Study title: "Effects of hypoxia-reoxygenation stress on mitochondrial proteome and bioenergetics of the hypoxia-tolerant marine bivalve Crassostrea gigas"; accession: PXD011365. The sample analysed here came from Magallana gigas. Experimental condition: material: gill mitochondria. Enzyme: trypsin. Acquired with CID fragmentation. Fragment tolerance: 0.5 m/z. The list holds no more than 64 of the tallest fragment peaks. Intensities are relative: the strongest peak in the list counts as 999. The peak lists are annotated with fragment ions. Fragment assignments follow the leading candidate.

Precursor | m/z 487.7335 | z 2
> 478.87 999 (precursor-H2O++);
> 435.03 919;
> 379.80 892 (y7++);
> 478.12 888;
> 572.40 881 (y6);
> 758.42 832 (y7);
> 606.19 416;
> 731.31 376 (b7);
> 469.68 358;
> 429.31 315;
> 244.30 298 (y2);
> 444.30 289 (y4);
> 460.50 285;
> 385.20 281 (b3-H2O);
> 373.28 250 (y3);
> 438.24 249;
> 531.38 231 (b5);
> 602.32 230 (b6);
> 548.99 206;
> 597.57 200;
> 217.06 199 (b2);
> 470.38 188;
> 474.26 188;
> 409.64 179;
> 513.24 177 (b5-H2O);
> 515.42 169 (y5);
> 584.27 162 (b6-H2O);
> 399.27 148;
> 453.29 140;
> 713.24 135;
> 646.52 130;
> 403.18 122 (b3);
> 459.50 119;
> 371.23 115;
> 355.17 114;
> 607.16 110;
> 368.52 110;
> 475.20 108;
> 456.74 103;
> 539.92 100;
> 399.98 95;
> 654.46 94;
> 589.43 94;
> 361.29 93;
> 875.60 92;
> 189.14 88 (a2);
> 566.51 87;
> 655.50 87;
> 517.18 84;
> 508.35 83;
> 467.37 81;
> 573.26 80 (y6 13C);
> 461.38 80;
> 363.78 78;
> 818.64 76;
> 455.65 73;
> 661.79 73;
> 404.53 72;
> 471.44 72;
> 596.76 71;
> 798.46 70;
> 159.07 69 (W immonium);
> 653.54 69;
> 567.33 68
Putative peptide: DTWGAAEPK
Certainty: 0.99
Also possible: n/a
Mods: none
Theoretical neutral mass: 973.4505 Da
Precursor mass error: +2.0 ppm
Share of listed intensity explained: 47%
Cleavages seen: 6 of 8
Order taken from the database: D1-T2, P8-K9